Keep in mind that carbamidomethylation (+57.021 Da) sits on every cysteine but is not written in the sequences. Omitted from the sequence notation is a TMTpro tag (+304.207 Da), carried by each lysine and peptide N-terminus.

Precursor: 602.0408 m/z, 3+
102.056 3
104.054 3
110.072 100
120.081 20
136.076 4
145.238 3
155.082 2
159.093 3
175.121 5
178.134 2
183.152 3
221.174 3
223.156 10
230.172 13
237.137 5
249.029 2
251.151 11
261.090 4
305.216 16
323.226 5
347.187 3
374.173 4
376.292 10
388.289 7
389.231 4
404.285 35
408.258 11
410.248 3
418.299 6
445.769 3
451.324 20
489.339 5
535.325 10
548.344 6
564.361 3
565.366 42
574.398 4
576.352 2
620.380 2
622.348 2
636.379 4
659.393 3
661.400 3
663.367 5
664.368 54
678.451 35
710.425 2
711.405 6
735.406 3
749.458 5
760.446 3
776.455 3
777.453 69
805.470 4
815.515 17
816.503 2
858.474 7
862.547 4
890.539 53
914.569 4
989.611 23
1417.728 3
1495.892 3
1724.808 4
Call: VMELLVHLNK
Confidence: secure, 99%
PTMs: only the fixed ones
Formula: C70[13C]14H144N16[15N]4O20S
Precursor error: +3.8 ppm
Share of listed intensity explained: 77%
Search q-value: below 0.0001
Residues the ladder does not order: none
Annotation: 102.06 (imm. E); 104.05 (imm. M); 110.07 (imm. H); 223.16 (int(HL-CO)); 237.14 (int(VH)); 251.15 (int(HL)); 261.09 (int(ME)); 305.22 (cleaved tag); 374.17 (int(MEL)); 376.29 (a1); 404.29 (b1); 408.26 (y4²⁺); 451.32 (y1); 535.33 (b2); 548.34 (y2-NH3); 565.37 (y2); 620.38 (b8²⁺); 636.38 (a3); 664.37 (b3); 678.45 (y3); 749.46 (a4); 777.45 (b4); 815.52 (y4); 862.55 (a5); 890.54 (b5); 989.61 (b6)

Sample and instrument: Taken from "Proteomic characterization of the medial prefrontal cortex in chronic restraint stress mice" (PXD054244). Sample: Mus musculus. Recorded for this sample: material: medial prefrontal cortex. Protein digestion was performed with trypsin. Spectra were acquired on Orbitrap Fusion Lumos.